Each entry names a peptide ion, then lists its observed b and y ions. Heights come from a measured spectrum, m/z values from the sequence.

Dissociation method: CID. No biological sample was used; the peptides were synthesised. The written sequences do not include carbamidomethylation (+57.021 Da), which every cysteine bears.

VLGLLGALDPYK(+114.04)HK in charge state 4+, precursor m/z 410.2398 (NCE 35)
213.160 11 b2+
262.813 2 y5+++
270.181 3 b3+
284.172 6 y2+
338.850 6 y7+++
362.529 8 y8+++
381.537 35 y9+++
383.265 16 b4+
393.716 18 y5++
419.231 14 y10+++
451.230 10 y6++
456.926 2 y11+++
475.933 33 y12+++
496.349 5 b5+
507.772 26 y7++
513.628 15 y13+++
543.291 13 y8++
553.371 5 b6+
571.801 100 y9++
624.408 3 b7+
628.343 28 y10++
684.885 3 y11++

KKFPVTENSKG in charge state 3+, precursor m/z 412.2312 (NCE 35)
129.102 11 b2++
291.166 11 y3+
300.697 54 b5++
318.153 43 y6++
351.221 11 b6++
367.688 4 y7++
405.209 39 y4+
472.764 7 b8++
489.748 18 y9++
516.280 21 b9++
534.252 43 y5+
553.796 21 y10++
600.387 11 b5+
635.299 100 y6+

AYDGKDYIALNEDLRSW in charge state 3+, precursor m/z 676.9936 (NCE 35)
205.097 4 y1+
235.108 3 b2+
292.129 23 y2+
350.135 2 b3+
448.230 33 y3+
460.217 9 y7++
463.716 4 b8++
499.235 23 b9++
516.759 11 y8++
535.251 4 b5+
552.278 7 y9++
555.777 32 b10++
561.314 43 y4+
612.798 12 b11++
650.278 3 b6+
734.833 13 b13++
791.375 16 b14++
805.384 24 y6+
813.341 7 b7+
840.423 2 y14++
869.426 100 b15++
897.936 16 y15++
912.942 53 b16++
919.427 40 y7+
926.425 23 b8+
979.468 2 y16++
997.463 47 b9+
1032.511 5 y8+
1103.548 3 y9+
1110.547 15 b10+
1224.589 1 b11+

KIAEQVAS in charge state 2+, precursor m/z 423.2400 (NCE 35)
177.087 9 y2+
313.223 3 b3+
335.200 6 b6++
370.719 100 b7++
404.214 6 y4+
442.266 6 b4+
533.257 3 y5+
570.325 9 b5+
669.393 31 b6+
740.430 59 b7+

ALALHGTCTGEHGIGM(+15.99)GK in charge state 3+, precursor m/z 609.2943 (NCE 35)
185.128 5 b2+
204.134 4 y2+
256.166 17 b3+
351.170 1 y3+
358.181 11 y7++
369.250 4 b4+
408.191 5 y4+
422.703 2 y8++
451.213 2 y9++
463.232 12 b9++
491.742 1 b10++
501.737 10 y10++
506.309 20 b5+
521.275 5 y5+
556.264 5 b11++
563.330 6 b6+
578.297 29 y6+
581.753 20 y11++
624.793 7 b12++
632.276 8 y12++
653.304 8 b13++
660.787 83 y13++
664.378 4 b7+
709.846 6 b14++
715.356 10 y7+
729.317 100 y14++
738.357 2 b15++
785.859 21 y15++
811.874 2 b16++
821.377 38 y16++
824.408 2 b8+
840.385 6 b17++
844.398 2 y8+
901.420 2 y9+
925.456 2 b9+
1002.467 2 y10+
1111.520 7 b11+

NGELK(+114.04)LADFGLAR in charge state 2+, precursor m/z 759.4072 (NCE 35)
246.156 5 y2+
301.114 11 b3+
359.240 3 y3+
414.198 7 b4+
416.262 20 y4+
552.812 9 y9++
563.330 67 y5+
580.291 3 b10++
609.354 19 y10++
656.336 29 b5+
673.875 6 y11++
678.357 48 y6+
702.386 46 y12++
749.394 50 y7+
769.420 14 b6+
840.457 18 b7+
862.478 100 y8+
955.484 26 b8+
1102.553 10 b9+
1104.616 36 y9+
1159.574 3 b10+
1217.700 12 y10+
1272.658 7 b11+
1343.695 6 b12+

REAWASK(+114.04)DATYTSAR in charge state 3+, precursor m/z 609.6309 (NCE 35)
246.156 2 y2+
286.151 3 b2+
333.188 7 y3+
357.188 8 b3+
434.236 31 y4+
472.241 11 b7++
529.754 24 b8++
543.267 34 b4+
563.778 10 y9++
565.273 35 b9++
597.299 100 y5+
614.305 30 b5+
615.797 8 b10++
642.813 4 y11++
697.328 8 b11++
698.347 53 y6+
701.337 28 b6+
735.852 4 y12++
747.852 5 b12++
769.384 31 y7+
771.371 3 y13++
791.368 3 b13++
835.892 1 y14++
884.411 32 y8+
943.474 3 b7+
1058.501 2 b8+

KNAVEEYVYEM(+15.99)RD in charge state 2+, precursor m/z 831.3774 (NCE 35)
413.251 8 b4+
437.181 19 y3+
542.293 12 b5+
566.224 15 y4+
671.336 19 b6+
674.790 4 y10++
729.287 73 y5+
764.859 100 b12++
767.330 8 y12++
933.468 35 b8+
991.419 50 y7+
1096.531 15 b9+
1120.462 42 y8+
1225.573 27 b10+
1249.504 58 y9+
1348.573 19 y10+
1419.610 23 y11+
1533.653 31 y12+

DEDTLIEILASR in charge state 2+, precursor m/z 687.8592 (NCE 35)
245.077 11 b2+
262.151 23 y2+
333.188 64 y3+
360.104 8 b3+
446.272 49 y4+
457.787 1 y8++
461.151 14 b4+
508.311 2 y9++
559.356 35 y5+
565.824 8 y10++
574.235 54 b5+
630.346 9 y11++
687.320 6 b6+
688.399 1 y6+
801.483 100 y7+
816.362 28 b7+
914.567 25 y8+
929.446 42 b8+
1015.615 10 y9+
1042.530 85 b9+
1113.567 41 b10+
1130.642 16 y10+
1200.599 6 b11+